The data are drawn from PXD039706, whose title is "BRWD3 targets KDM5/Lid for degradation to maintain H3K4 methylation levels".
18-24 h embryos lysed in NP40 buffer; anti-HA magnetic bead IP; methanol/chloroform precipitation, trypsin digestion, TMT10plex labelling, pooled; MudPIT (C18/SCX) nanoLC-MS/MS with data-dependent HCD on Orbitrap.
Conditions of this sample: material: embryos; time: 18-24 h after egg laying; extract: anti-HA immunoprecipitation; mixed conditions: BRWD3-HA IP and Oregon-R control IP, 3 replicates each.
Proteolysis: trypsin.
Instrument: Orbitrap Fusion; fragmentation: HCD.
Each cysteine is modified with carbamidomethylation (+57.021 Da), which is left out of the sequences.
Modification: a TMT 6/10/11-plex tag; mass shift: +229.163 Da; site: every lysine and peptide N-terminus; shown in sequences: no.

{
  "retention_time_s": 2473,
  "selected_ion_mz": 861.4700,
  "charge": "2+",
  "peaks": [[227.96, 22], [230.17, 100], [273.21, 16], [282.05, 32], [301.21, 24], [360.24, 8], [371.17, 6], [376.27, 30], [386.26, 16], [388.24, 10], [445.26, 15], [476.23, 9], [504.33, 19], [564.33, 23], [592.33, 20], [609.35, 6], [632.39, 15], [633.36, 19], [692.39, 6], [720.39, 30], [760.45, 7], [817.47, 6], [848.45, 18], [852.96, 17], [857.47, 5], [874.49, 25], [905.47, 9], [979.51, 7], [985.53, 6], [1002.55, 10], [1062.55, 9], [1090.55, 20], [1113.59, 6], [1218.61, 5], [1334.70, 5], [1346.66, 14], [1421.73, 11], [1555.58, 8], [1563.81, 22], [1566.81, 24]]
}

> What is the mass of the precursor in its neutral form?
1720.925 Da, found by subtracting 1.00728 from the m/z and multiplying the difference by 2.

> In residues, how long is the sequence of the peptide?
12 residues.

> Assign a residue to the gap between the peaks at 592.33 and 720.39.
The residue mass of glutamine (Q) is 128.06, which matches the gap of 128.06.

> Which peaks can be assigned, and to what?
230.17 -> intact tag | 273.21 -> a1 | 301.21 -> b1 | 360.24 -> a2 | 371.17 -> internal QQGG | 376.27 -> y1 | 388.24 -> b2 | 445.26 -> b3 | 504.33 -> y2 | 564.33 -> a4 | 592.33 -> b4 | 632.39 -> y3 | 692.39 -> a5 | 720.39 -> b5 | 760.45 -> y4 | 817.47 -> y5 | 848.45 -> b6 | 852.96 -> parent-NH3++ | 857.47 -> y6-NH3 | 874.49 -> y6 | 905.47 -> b7 | 985.53 -> y7-NH3 | 1002.55 -> y7 | 1062.55 -> a9 | 1090.55 -> b9 | 1113.59 -> y8-NH3 | 1218.61 -> b10 | 1334.70 -> y10 | 1346.66 -> b11 | 1421.73 -> y11

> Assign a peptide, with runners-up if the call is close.
ASGFQQGGQQQK
Conf.: 0.99

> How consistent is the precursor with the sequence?
By calculation the m/z is 861.4704, which means an error of -0.5 ppm.

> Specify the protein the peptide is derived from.
Protein argonaute-2 (AGO2, Q9VUQ5), residues 81 to 92.